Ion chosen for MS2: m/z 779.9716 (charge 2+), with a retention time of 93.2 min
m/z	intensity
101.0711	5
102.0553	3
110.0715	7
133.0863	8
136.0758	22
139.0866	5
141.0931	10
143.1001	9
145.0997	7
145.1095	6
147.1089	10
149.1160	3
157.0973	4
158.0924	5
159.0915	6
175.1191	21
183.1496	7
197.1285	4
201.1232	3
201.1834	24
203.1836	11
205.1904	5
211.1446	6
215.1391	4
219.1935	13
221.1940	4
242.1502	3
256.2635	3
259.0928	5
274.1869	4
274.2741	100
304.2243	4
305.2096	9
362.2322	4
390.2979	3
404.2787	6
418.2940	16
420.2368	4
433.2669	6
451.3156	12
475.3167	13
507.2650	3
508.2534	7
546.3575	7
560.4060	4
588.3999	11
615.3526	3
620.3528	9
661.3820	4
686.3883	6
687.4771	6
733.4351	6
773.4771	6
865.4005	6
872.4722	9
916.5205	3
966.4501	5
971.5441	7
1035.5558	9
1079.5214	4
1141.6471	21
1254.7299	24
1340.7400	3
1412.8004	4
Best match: [iTRAQ8plex]-LGLVWAALQGAR (99%)
Elemental formula: C65[13C]7H119N20[15N]O17
Calculated mass: 1557.9298 Da
Precursor mass error: -0.7 ppm
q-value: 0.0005
From protein: Laminin subunit alpha-5 (LAMA5, O15230)
Protein's organism: Homo sapiens
Neutral mass: 1557.929 Da
Stretches of unproven order: A7-A11
Marked peaks: 175.12 = y1, 615.35 = y6, 686.39 = y7, 872.47 = y8, 971.54 = y9, 1141.65 = y11, 418.29 = b1, 475.32 = b2, 588.40 = b3, 687.48 = b4, 158.09 = y1-NH3, 390.30 = a1, 560.41 = a3, 101.07 = Imm-Q, 159.09 = Imm-W, 305.21 = cleaved tag

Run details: Source species: Homo sapiens. The study looks for proteins that differ in uterosacral ligament connective tissue between women with pelvic organ prolapse and control women. Tissue from four prolapse patients and four controls was labelled with iTRAQ, and the labelled samples were pooled and analysed together; candidates were checked by western blot. Sample details: material: uterosacral ligament connective tissue. The proteins had been digested by trypsin. MS used: Q Exactive.